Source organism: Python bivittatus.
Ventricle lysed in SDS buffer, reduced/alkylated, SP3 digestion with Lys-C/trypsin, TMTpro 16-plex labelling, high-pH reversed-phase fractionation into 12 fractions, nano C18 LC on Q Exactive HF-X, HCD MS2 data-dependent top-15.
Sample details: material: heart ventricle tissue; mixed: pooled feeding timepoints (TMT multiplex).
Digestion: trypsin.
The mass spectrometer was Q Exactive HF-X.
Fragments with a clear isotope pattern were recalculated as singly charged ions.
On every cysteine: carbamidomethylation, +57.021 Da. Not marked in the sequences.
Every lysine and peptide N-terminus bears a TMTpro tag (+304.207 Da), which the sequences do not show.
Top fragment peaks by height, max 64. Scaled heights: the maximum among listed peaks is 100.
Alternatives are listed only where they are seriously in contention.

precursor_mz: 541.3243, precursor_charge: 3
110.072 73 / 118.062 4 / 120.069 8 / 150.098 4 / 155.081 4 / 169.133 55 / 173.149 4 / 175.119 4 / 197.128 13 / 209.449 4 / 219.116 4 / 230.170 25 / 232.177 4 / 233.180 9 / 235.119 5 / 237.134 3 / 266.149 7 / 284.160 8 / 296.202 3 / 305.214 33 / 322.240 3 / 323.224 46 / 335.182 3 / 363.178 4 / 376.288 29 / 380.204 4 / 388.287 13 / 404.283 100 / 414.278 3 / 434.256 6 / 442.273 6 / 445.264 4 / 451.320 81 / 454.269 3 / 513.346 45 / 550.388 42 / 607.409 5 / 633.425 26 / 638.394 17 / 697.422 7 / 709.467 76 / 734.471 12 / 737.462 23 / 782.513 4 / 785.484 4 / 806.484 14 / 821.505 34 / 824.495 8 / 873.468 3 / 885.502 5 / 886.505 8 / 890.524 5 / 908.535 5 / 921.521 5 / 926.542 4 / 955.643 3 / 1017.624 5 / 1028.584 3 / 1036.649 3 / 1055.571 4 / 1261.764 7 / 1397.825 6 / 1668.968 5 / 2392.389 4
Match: VHPVSTM[Oxidation]VK, confident, 99%
Mods: oxidation on M7; Calculated monoisotopic mass: 1620.9518 Da; Bonds covered: 7 of 8; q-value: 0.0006; Source protein: L-lactate dehydrogenase (LDHB, A0A9F2QUR2); Protein positions: 270-278; Protein's organism: Python bivittatus; Measured neutral mass: 1620.951 Da
What each peak is: 110.072 (Imm-H), 169.133 (int PV-CO), 197.128 (int PV), 235.119 (int HP), 266.149 (int PVS-H2O), 284.160 (int PVS), 305.214 (whole tag), 376.288 (a(1)), 404.283 (b(1)), 451.320 (y(1)), 454.269 (b(6)-H2O²⁺), 513.346 (a(2)), 550.388 (y(2)), 633.425 (y(3)-CH4SO), 638.394 (b(3)), 697.422 (y(3)), 709.467 (a(4)), 734.471 (y(4)-CH4SO), 737.462 (b(4)), 806.484 (b(5)-H2O), 821.505 (y(5)-CH4SO), 824.495 (b(5)), 885.502 (y(5)), 1017.624 (y(7)-CH4SO)